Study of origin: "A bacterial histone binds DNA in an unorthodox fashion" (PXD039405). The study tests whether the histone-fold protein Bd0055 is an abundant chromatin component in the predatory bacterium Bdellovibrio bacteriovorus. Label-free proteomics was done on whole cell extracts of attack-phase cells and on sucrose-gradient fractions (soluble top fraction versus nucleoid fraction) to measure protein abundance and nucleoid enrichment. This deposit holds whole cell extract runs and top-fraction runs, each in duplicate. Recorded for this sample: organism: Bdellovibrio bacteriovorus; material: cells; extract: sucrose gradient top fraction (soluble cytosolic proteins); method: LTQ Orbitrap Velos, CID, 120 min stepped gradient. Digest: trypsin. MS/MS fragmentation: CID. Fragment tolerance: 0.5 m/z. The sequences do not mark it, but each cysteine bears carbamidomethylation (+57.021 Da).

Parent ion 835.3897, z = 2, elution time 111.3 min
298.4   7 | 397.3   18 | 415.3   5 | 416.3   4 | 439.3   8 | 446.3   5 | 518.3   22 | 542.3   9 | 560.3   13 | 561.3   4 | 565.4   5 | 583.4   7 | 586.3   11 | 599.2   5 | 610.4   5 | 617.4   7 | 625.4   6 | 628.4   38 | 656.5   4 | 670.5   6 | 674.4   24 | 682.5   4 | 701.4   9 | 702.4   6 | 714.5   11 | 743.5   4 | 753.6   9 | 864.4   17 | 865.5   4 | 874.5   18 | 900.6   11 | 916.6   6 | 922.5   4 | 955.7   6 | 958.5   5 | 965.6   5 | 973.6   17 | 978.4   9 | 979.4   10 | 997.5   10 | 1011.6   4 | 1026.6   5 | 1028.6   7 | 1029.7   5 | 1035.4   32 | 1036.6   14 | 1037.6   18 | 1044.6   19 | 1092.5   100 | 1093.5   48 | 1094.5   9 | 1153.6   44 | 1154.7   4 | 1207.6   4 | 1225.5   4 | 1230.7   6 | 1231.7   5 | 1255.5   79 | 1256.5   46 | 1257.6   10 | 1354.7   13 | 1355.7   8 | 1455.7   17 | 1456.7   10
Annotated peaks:
397.3  b4-H2O
415.3  b4
439.3  y3
518.3  y8^2
560.3  b5-H2O
586.3  y4
617.4  b6-H2O
628.4  y10^2
674.4  b7-H2O
701.4  y5
864.4  y6
865.5  y6 M+1
978.4  y7
1035.4  y8
1036.6  y8 M+1
1092.5  y9
1093.5  y9 M+1
1255.5  y10
1256.5  y10 M+1
1354.7  y11
1355.7  y11 M+1
1455.7  y12
1456.7  y12 M+1
Candidates:
#1 TITVYGGNYDFYEK 99%
Molecular formula: C78H108N16O25
Calculated monoisotopic mass: 1668.7672 Da
Share of listed intensity explained: 62%
Bonds covered: 10 of 13
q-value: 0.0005
Precursor neutral mass: 1668.765 Da
Stretches of unproven order: T1-I2, Y12-K14